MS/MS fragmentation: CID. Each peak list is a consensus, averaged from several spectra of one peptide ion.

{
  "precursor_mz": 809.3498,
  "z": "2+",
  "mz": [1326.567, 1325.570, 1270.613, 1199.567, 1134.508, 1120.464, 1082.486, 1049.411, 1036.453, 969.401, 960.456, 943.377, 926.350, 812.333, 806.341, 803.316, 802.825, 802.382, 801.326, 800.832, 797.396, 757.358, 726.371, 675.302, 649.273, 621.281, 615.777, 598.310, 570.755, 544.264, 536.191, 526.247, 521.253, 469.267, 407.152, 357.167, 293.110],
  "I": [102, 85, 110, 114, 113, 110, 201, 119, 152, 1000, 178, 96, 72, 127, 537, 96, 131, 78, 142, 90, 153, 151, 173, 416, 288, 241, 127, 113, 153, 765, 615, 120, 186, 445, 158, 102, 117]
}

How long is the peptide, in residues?
13 residues in total.

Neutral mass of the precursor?
1616.685 Da, calculated as (m/z − 1.00728) × 2.

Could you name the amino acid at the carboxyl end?
K = lysine.

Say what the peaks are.
y5 at 544.26, y6 at 675.30, y7 at 806.34, y8 at 969.40, y9 at 1082.49, y11 at 1325.57, b2 at 293.11, b3 at 407.15, b4 at 536.19, b5 at 649.27, b6 at 812.33, b7 at 943.38, b7-NH3 at 926.35, a5 at 621.28, parent-NH3^2+ at 800.83, int NEI at 357.17, parent-NH3^2+ iso1 at 801.33, y11 iso1 at 1326.57

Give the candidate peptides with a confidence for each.
YENEIYMMPEGNK
Conf.: 0.99
Next best: none in contention

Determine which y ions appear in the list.
y5, y6, y7, y8, y9 and y11.